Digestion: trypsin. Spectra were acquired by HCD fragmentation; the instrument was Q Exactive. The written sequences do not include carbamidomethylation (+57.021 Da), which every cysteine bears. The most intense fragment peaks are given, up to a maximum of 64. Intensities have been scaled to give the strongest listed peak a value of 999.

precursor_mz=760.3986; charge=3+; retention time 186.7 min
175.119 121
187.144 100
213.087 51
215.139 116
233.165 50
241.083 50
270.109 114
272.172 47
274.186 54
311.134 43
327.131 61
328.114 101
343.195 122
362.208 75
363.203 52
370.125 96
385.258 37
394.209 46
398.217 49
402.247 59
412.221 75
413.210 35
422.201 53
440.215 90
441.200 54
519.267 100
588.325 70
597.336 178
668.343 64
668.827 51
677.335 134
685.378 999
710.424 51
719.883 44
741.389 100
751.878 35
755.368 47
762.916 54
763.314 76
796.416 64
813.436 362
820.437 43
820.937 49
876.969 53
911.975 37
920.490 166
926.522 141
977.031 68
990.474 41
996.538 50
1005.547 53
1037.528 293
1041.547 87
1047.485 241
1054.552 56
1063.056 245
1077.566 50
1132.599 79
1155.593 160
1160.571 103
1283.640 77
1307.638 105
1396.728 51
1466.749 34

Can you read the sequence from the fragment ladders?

Precursor m/z = 760.3986, charge = 3+, neutral mass = 2278.174 Da.

y ladder from the C-terminus, baseline water + proton = 19.018:
y1 175.119: +156.101 = R
y2 274.186: +99.067 = V
y3 402.247: +128.061 = Q
y4 588.325: +186.078 = W
y5 685.378: +97.053 = P
y6 813.436: +128.058 = Q
y7 926.522: +113.086 = L/I
y8 1041.547: +115.025 = D
y9 1155.593: +114.046 = N
y10 1283.640: +128.047 = Q
y11 1396.728: +113.088 = L/I
What is left from the last y ion to MH+: 882.45 = a gap, left open

From a start of one proton (1.007), the b ions read from the N-terminal end:
b ion 270.109: +269.102 = a gap, left open
b ion 327.131: +57.022 = G
b ion 440.215: +113.084 = L/I
b ion 996.538: +556.323 = a gap, left open
b ion 1466.749: +470.211 = a gap, left open

Joining the ladders at b 440.215 and y 1396.728: 443.25 = a gap, left open

Sequence with mass gaps: {269.102}GL{443.25}LQNDLQPWQVR. L = Leu or Ile.

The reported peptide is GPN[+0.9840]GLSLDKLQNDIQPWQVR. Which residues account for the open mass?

269.102: GPN[+0.9840], 269.101 by calculation
443.25: SLDK, 443.238 by calculation
Calculated mass 2278.171 Da; observed 2278.174 Da.

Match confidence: 99%
Peaks accounted for:
y(1): 175.119
int(PN[+0.9840]): 213.087
b(3): 270.109
y(2): 274.186
b(4): 327.131
y(5)^2: 343.195
y(3): 402.247
a(5): 412.221
b(5)-18: 422.201
b(5): 440.215
y(4): 588.325
b(13)-17^2: 668.827
b(13)^2: 677.335
y(5): 685.378
y(19)^3: 741.389
y(12)^2: 762.916
y(6)-17: 796.416
y(6): 813.436
y(13)^2: 820.437
y(13)^2 13C: 820.937
y(14)^2: 876.969
y(15)-17^2: 911.975
y(15)^2: 920.490
y(7): 926.522
y(16)^2: 977.031
b(10): 996.538
y(17)^2: 1005.547
y(8): 1041.547
y(18)-17^2: 1054.552
y(18)^2: 1063.056
y(9): 1155.593
y(10): 1283.640
y(11): 1396.728
b(14): 1466.749